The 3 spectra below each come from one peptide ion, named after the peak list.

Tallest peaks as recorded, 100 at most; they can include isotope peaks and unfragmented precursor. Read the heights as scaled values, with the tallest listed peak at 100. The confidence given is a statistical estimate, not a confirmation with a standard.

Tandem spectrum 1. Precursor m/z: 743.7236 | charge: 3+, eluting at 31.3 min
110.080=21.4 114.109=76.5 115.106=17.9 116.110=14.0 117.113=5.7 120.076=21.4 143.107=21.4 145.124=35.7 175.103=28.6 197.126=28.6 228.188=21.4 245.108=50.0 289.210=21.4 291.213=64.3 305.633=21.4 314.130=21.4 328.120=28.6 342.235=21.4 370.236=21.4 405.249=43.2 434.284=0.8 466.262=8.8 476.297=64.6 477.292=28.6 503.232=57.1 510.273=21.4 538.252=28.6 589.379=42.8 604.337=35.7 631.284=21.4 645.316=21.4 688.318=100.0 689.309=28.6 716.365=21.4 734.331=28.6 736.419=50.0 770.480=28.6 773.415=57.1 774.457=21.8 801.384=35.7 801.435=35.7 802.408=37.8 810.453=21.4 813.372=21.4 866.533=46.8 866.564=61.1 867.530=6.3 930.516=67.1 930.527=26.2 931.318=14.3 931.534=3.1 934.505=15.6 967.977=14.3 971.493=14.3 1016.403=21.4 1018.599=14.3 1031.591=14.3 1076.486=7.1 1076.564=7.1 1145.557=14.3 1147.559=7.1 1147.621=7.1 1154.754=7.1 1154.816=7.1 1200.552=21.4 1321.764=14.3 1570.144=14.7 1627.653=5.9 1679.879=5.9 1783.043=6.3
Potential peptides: {"[+144.1021]-GWDQGILGGDGVPPM[+15.9949]LAGGK[+144.1021]": 0.90}
Peak identities:
  688.318 b5
  114.109 reporter ion
  930.516 y8
  476.297 y4
  291.213 y1
  503.232 b3
  736.419 y6
  405.249 y3
  589.379 y5
  801.384 b6
  1200.552 b11
  631.284 b4
  115.106 reporter ion
  971.493 b8
  116.110 reporter ion
  117.113 reporter ion

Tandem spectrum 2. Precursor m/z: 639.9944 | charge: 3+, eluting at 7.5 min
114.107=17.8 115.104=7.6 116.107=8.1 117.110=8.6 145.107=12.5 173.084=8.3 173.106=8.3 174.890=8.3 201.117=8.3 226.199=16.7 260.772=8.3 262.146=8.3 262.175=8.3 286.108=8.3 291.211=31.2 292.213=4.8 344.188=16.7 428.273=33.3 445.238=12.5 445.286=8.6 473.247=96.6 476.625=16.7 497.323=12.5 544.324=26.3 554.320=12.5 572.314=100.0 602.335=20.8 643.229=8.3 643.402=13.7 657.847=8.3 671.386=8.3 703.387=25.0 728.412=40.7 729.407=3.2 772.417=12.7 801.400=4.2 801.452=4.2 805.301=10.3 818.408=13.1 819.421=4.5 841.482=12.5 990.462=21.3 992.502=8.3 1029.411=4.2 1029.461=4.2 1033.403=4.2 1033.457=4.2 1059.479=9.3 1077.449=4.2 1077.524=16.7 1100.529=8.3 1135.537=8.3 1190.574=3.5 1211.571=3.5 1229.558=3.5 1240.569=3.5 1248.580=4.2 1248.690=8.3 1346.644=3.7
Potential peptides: {"[+144.1021]-AGAEVVGISGDDTSSHK[+144.1021]": 0.99}
Peak identities:
  572.314 b5
  473.247 b4
  728.412 b7
  428.273 y2
  291.211 y1
  544.324 a5
  703.387 y5
  990.462 y8
  602.335 y4
  114.107 reporter ion
  818.408 y6
  841.482 b8
  1059.479 y9-H2O
  117.110 reporter ion
  671.386 b6
  116.107 reporter ion
  115.104 reporter ion
  292.213 y1 13C
  801.400 y6-NH3
  1346.644 y12
  1190.574 y10

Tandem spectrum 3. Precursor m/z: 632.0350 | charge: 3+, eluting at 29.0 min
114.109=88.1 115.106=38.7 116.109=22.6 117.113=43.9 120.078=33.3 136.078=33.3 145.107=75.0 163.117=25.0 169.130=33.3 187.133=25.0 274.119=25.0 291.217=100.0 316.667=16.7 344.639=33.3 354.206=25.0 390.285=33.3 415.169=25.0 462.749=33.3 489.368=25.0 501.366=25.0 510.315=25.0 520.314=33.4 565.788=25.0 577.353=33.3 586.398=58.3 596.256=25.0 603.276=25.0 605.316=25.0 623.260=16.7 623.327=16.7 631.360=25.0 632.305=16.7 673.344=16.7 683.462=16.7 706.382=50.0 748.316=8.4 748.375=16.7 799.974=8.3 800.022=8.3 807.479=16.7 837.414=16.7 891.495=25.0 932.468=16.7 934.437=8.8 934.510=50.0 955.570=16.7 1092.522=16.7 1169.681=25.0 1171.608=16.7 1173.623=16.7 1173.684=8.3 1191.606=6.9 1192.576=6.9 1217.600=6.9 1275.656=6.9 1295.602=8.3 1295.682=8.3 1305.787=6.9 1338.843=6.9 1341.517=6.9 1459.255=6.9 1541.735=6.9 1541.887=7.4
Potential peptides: {"[+144.1021]-YLVGEIDSSTVPVVK[+144.1021]": 0.90}
Peak identities:
  291.217 y1
  114.109 reporter ion
  586.398 y4
  706.382 b5
  934.510 b7
  117.113 reporter ion
  115.106 reporter ion
  136.078 imm(Y)
  390.285 y2
  577.353 b4
  187.133 y2-NH3²⁺
  116.109 reporter ion
  1191.606 b10-H2O

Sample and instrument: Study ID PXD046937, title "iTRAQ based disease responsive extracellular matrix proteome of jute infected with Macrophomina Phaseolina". The sample was sourced from Corchorus olitorius. The peptides come from proteins digested with trypsin. MS used: TripleTOF 6600.